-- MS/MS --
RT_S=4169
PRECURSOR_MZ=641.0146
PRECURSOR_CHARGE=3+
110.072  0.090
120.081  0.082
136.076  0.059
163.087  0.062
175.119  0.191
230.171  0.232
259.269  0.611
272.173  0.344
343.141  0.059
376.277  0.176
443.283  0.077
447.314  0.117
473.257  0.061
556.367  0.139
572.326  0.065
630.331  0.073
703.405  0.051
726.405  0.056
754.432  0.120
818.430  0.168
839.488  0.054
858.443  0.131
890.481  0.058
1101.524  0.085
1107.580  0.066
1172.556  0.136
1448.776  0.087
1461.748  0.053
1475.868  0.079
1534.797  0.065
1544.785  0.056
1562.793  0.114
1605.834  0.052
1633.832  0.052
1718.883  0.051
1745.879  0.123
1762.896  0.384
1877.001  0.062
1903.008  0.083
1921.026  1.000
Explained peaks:
175.12	y1
1107.58	y10
1448.78	y13
473.26	b2
572.33	b3
1461.75	b11
1562.79	b12
1633.83	b13
1544.79	b12-H2O
1534.80	a12
1605.83	a13
1921.03	p
230.17	whole tag
Best match: [TMT6plex]-NEVIENPETIATAIR and a sodium ion in place of a proton (+21.982 Da), position not fixed by the fragments
Reliability: 40%
Other contenders: none of these 60%

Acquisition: Organism(s): Bacillus subtilis PY79. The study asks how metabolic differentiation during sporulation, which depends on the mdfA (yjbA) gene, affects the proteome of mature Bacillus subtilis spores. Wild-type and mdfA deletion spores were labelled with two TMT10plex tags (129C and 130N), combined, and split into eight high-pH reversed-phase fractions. Conditions of this sample: strain: PY79; material: mature spores; extract: high pH reversed-phase peptide fraction; fraction: 2. Protein digestion was performed with trypsin. Analysis was carried out on Orbitrap Fusion.